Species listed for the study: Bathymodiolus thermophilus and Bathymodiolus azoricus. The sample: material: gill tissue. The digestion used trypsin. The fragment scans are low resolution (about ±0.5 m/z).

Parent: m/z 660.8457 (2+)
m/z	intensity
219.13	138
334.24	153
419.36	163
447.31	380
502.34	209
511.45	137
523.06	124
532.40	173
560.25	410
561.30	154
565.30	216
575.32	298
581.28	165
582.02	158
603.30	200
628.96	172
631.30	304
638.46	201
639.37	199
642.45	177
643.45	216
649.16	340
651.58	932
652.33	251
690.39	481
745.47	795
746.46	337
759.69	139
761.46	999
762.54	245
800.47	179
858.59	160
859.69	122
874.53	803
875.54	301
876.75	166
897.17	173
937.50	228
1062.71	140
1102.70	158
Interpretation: M[Oxidation]ADIIASTGALNK
Confidence: 99%
Monoisotopic mass: 1319.6755 Da; Cleavages seen: 7 of 12; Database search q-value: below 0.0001; Observed mass: 1319.677 Da; Residues the ladder does not order: M1-A2, G9-K13
Peak annotations: 761.46 (y8) | 651.58 (precursor-H2O(2+)) | 874.53 (y9) | 690.39 (y7) | 560.25 (b5) | 447.31 (b4) | 631.30 (b6) | 875.54 (y9+i) | 762.54 (y8+i) | 502.34 (y5) | 603.30 (y6) | 532.40 (a5) | 1102.70 (y11) | 561.30 (b5+i) | 334.24 (b3) | 219.13 (b2)